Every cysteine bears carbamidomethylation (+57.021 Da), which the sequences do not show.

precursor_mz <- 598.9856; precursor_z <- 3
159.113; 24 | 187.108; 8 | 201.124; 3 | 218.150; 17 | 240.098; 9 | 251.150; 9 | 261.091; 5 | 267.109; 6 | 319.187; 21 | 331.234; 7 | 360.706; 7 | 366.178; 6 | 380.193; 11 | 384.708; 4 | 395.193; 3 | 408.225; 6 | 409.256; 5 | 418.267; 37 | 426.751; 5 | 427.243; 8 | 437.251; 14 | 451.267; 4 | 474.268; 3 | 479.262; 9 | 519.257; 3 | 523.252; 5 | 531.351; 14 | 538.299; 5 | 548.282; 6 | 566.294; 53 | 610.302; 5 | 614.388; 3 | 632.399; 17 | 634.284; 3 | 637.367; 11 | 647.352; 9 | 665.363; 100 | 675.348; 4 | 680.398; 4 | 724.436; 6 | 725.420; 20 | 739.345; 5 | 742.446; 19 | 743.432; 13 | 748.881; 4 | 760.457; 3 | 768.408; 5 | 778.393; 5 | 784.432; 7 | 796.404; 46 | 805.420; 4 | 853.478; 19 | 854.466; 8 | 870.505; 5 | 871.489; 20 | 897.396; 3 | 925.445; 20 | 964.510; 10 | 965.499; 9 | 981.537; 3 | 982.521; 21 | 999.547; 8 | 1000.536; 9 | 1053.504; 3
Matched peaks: 159.11 = a2+ | 187.11 = b2+ | 201.12 = y2-NH3+ | 218.15 = y2+ | 251.15 = internal-LH | 261.09 = internal-ME | 267.11 = internal-HE | 331.23 = y3+ | 366.18 = internal-HEV | 380.19 = internal-LHE | 409.26 = a4+ | 418.27 = y4+ | 426.75 = y8-H2O++ | 427.24 = y8-NH3++ | 437.25 = b4+ | 479.26 = internal-VLHE | 531.35 = y5+ | 538.30 = a5+ | 548.28 = b5-H2O+ | 566.29 = b5+ | 614.39 = y6+ | 637.37 = a6+ | 647.35 = b6-H2O+ | 665.36 = b6+ | 724.44 = y7-H2O+ | 725.42 = y7-NH3+ | 742.45 = y7+ | 768.41 = a7+ | 778.39 = b7-H2O+ | 796.40 = b7+ | 853.48 = y8-NH3+ | 854.47 = y15++ | 870.51 = y8+ | 925.45 = b8+ | 981.54 = y9-H2O+ | 982.52 = y9-NH3+ | 999.55 = y9+ | 1053.50 = b9+
Best hit: SVLHEVMEQQT(-18.01)ISIAK (prob. 60%)
Neutral mass: 1793.935 Da

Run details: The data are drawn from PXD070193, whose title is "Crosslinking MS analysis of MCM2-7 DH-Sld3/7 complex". Source organism: Saccharomyces cerevisiae. Crosslinking mass spectrometry was used to check the 3D organisation of the phosphorylated MCM2-7 double hexamer bound to Sld3-Sld7, especially the flexible Sld3/7 regions, in support of cryo-EM models. A single BS3-crosslinked preparation was digested and fractionated by size exclusion chromatography, and each fraction was analysed by LC-MS/MS, with some fractions injected twice. The digestion used trypsin. The experiment used Orbitrap Fusion Lumos as its mass spectrometer.